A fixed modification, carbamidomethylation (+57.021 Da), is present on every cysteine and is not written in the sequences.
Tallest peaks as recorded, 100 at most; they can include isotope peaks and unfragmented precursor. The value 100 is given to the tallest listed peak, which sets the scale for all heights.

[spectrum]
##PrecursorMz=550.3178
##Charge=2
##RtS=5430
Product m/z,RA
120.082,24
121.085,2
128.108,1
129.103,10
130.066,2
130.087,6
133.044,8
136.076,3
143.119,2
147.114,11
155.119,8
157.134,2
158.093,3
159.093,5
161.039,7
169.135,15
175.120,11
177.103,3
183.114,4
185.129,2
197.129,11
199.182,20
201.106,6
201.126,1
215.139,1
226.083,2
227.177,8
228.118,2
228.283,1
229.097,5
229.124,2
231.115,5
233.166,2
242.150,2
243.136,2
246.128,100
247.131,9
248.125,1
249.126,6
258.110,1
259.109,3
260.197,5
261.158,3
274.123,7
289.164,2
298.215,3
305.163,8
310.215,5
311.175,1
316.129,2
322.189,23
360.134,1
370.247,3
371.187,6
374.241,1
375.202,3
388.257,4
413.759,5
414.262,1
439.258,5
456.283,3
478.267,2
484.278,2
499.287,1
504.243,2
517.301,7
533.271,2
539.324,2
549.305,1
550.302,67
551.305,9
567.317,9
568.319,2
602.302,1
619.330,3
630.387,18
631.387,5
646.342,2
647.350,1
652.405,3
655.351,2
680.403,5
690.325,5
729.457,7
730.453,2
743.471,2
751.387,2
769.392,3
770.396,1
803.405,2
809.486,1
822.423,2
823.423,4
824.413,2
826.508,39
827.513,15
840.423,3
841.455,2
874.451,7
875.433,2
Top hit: CIPVLEQLK - very strong, 99%
Matched intensity: 50%
Bond coverage: 7 of 8
Protein match: Heat shock protein 60 (101741707, A0A8R2AFV9)
Location: 445-453
Organism: Bombyx mori
Residues the ladder does not order: C1-I2
Explained peaks: y1-H2O (129.103) | y1-NH3 (130.087) | a1 (133.044) | y1 (147.114) | PV-CO internal (169.135) | PV internal (197.129) | LE-CO internal (215.139) | QL internal (242.150) | LE internal (243.136) | a2 (246.128) | a2 13C (247.131) | EQ internal (258.110) | y2 (260.197) | b2 (274.123) | IPV internal (310.215) | y3-H2O (370.247) | y3 (388.257) | y7^2+ (413.759) | y7^2+ 13C (414.262) | PVLE internal (439.258) | LEQL internal (484.278) | y4-H2O (499.287) | y4 (517.301) | PVLEQ internal (567.317) | PVLEQ internal 13C (568.319) | y5 (630.387) | y5 13C (631.387) | PVLEQL internal (680.403) | y6 (729.457) | y6 13C (730.453) | y7-NH3 (809.486) | b7-H2O (822.423) | y7 (826.508) | y7 13C (827.513) | b7 (840.423)
Looks chimeric with: LIALWENNK [z=2] - b2 (227.177) | y2 (261.158) | b3 (298.215) | y3 (375.202) | y4 (504.243) | y5 (690.325) | y6 (803.405) | y7 (874.451)

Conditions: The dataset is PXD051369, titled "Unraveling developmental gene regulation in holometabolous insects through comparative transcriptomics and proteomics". The material is from Bombyx mori. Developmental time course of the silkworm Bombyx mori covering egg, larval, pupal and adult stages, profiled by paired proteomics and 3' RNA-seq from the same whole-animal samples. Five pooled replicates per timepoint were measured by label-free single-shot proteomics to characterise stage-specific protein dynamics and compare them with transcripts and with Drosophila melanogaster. The digest was prepared with trypsin. Tandem mass spectra were obtained on Orbitrap Exploris 480 by means of HCD fragmentation.